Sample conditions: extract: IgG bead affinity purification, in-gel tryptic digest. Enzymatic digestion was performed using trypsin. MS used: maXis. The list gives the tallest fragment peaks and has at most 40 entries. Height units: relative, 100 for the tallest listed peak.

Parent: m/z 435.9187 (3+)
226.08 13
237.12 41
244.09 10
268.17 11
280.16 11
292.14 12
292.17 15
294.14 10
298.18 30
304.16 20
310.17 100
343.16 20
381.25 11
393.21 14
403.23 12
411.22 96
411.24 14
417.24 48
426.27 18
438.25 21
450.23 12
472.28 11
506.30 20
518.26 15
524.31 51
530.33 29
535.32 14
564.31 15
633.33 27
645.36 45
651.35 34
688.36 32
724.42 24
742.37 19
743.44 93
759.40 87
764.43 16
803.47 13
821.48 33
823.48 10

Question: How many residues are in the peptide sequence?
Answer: The peptide is 11 residues long.

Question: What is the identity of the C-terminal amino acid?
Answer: Lysine, i.e. K.

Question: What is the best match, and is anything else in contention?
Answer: ENIKPSLLTYK
ID confidence: near certain

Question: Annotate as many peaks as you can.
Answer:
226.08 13 b2-H2O
237.12 41 unknown
244.09 10 b2
268.17 11 unknown
280.16 11 internal-PSL-H2O
292.14 12 unknown
292.17 15 y2-H2O
294.14 10 unknown
298.18 30 internal-PSL
304.16 20 unknown
310.17 100 y2
343.16 20 unknown
381.25 11 unknown
393.21 14 y3-H2O
403.23 12 unknown
411.22 96 y3
411.24 14 y7(2+)
417.24 48 unknown
426.27 18 internal-IKPS
438.25 21 unknown
450.23 12 unknown
472.28 11 unknown
506.30 20 y4-H2O
518.26 15 unknown
524.31 51 y4
530.33 29 unknown
535.32 14 unknown
564.31 15 b5-H2O
633.33 27 unknown
645.36 45 unknown
651.35 34 b6-H2O
688.36 32 unknown
724.42 24 y6
742.37 19 unknown
743.44 93 unknown
759.40 87 unknown
764.43 16 b7-H2O
803.47 13 y7-H2O
821.48 33 y7
823.48 10 unknown

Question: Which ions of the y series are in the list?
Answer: y2, y3, y4, y6 and y7.

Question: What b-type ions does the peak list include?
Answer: b2.